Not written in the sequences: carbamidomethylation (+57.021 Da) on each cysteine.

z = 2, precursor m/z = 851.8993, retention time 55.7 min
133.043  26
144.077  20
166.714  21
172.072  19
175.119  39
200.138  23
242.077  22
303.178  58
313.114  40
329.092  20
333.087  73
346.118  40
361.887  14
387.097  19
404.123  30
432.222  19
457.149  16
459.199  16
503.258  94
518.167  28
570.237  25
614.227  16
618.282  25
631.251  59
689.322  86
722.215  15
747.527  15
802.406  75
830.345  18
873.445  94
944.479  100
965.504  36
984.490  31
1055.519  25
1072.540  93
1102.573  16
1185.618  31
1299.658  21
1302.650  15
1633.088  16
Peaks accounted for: 175.119 y1, 303.178 y2, 432.222 y3, 503.258 y4, 618.282 y5, 689.322 y6, 802.406 y7, 873.445 y8, 944.479 y9, 1072.540 y10, 1185.618 y11, 1299.658 y12, 333.087 b2, 404.123 b3, 518.167 b4, 631.251 b5, 830.345 b7, 1055.519 y10-NH3, 387.097 b3-NH3, 614.227 b5-NH3, 346.118 internal CAN, 133.043 imm C(cam)
Proposed peptide: (+43.01)-Q(+0.98)CANLQAAIADAEQR, very strong
PTMs: carbamylation on the N-terminus and deamidation on Q1; Precursor error: +5.9 ppm; Explained intensity: 74%; Bond coverage: 13 of 14; Observed mass: 1701.784 Da; Residues whose order the peaks leave open: Q1-C2

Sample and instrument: Sample: Homo sapiens. Proteins were digested with trypsin. Fragmentation technique: HCD.